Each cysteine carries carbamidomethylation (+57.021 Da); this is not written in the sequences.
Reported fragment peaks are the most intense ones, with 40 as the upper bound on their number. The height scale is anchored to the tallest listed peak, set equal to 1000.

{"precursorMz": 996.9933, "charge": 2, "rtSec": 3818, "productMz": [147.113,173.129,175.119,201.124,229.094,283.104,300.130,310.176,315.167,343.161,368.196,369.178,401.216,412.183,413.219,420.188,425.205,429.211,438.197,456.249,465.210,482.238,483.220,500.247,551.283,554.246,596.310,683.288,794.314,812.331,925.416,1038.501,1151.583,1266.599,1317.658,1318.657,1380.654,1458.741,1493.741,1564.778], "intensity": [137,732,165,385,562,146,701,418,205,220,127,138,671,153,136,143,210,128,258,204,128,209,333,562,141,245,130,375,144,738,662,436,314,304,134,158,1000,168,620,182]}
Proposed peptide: TVNNAINDLLIEEEDYK
Match confidence: confident, 99%
Chemical formula: C86H137N21O33
Calculated monoisotopic mass: 1991.9688 Da
Precursor mass error: +1.6 ppm
Explained intensity: 83%
Backbone bonds with an ion: 14 of 16
Neutral mass: 1991.972 Da
Order taken from the database: T1-V2, N7-D8
Assignments: 147.113 is y1; 173.129 is a2; 201.124 is b2; 229.094 is int NN; 300.130 is int NNA; 310.176 is y2; 315.167 is b3; 343.161 is int IND; 401.216 is a4; 412.183 is b4-NH3; 425.205 is y3; 429.211 is b4; 456.249 is int INDL; 482.238 is b5-H2O; 483.220 is b5-NH3; 500.247 is b5; 554.246 is y4; 596.310 is b6-NH3; 683.288 is y5; 794.314 is y6-H2O; 812.331 is y6; 925.416 is y7; 1038.501 is y8; 1151.583 is y9; 1380.654 is y11; 1493.741 is y12; 1564.778 is y13

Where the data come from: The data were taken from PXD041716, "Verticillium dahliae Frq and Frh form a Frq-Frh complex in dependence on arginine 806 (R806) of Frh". Organism: Verticillium dahliae JR2. Experimental condition: strain: JR2; material: mycelium; medium: simulated xylem medium (liquid); time: 2 days. Digestion enzyme: trypsin. Acquisition: HCD on Q Exactive HF.